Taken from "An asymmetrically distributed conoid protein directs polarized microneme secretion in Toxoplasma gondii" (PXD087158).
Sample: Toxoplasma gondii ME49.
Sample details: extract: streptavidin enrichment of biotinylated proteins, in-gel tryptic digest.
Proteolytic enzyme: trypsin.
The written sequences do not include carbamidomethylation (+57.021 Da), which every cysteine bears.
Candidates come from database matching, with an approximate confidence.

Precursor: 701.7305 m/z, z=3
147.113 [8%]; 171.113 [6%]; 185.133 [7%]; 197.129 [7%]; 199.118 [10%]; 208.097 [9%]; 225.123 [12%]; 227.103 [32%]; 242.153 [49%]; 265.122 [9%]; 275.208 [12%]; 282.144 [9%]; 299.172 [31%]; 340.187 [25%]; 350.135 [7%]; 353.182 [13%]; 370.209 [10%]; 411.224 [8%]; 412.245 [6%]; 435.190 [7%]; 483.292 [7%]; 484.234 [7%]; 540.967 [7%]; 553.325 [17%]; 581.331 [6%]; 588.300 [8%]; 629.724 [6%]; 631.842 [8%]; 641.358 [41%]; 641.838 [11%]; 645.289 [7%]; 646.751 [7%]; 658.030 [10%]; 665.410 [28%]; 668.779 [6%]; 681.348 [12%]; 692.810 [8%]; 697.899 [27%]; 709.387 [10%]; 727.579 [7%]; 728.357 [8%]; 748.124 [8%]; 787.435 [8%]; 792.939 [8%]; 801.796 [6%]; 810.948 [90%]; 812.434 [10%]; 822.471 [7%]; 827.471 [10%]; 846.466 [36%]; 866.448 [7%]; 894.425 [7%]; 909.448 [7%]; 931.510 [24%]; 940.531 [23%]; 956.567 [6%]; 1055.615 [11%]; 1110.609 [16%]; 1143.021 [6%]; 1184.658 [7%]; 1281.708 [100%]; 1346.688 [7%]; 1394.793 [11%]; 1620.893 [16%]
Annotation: y1+ = 147.113 | int. GL = 171.113 | b2-NH3+ = 225.123 | int. PE = 227.103 | y2+ = 275.208 | b3-NH3+ = 282.144 | b3+ = 299.172 | int. PEL = 340.187 | int. QGLA = 370.209 | int. LAPE = 411.224 | b5+ = 483.292 | y10++ = 641.358 | y11++ = 697.899 | b7+ = 709.387 | y13++ = 810.948 | b8+ = 822.471 | y14++ = 846.466 | y8+ = 1055.615 | y9+ = 1184.658 | y10+ = 1281.708 | y11+ = 1394.793 | y13+ = 1620.893
Peptide: LQGLAPELPEDLYYLIKK
ID confidence: almost certain, 99%
Other candidates: none close
Modified residues: none
Precursor mass error: +1.6 ppm
Bonds covered: 9 of 17
From protein: Ribosomal protein RPS13 (RPS13, A0A125YSG4)
Position in protein: 77-94
Taxon: Toxoplasma gondii
Neutral mass: 2102.170 Da
Stretches of unproven order: L1-G3, P6-E7, D11-I16